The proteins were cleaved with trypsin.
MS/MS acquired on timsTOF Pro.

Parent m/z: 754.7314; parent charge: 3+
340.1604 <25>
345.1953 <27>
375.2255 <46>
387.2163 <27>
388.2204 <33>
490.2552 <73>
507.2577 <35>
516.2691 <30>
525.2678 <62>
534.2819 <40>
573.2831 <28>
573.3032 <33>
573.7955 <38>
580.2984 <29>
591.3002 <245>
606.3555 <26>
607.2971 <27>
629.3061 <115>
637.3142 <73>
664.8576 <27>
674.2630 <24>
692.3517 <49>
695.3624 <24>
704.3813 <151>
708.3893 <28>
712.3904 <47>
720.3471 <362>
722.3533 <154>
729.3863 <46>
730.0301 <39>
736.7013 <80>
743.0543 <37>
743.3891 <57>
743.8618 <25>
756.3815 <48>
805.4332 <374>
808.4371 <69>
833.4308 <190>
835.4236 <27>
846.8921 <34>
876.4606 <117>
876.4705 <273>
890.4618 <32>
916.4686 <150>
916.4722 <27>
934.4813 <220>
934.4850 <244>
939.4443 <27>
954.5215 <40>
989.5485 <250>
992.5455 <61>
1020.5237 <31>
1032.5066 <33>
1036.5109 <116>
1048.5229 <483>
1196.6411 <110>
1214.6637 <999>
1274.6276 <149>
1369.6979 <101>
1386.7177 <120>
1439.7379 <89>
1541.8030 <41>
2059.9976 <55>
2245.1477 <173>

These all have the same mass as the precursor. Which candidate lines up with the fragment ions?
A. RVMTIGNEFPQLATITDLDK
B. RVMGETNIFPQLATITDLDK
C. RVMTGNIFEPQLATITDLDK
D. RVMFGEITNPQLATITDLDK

D fits best. Matched b and y ions per candidate: 14 for A, 14 for B, 14 for C and 19 for D.

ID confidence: 99%
Fragment matches: 375.2255: y3; 490.2552: y4; 704.3813: y6; 805.4332: y7; 876.4705: y8; 989.5485: y9; 1214.6637: y11; 664.8576: y12(2+); 387.2163: b3; 534.2819: b4; 591.3002: b5; 720.3471: b6; 833.4308: b7; 934.4813: b8; 1048.5229: b9; 573.2831: b10(2+); 637.3142: b11(2+); 1386.7177: b12; 729.3863: b13(2+); 1196.6411: y11-18; 516.2691: b4-18; 573.3032: b5-18; 916.4722: b8-18; 1369.6979: b12-17; 1439.7379: b13-18; 1541.8030: b14-17; 692.3517: a6; 1020.5237: a9; 340.1604: internal-NPQ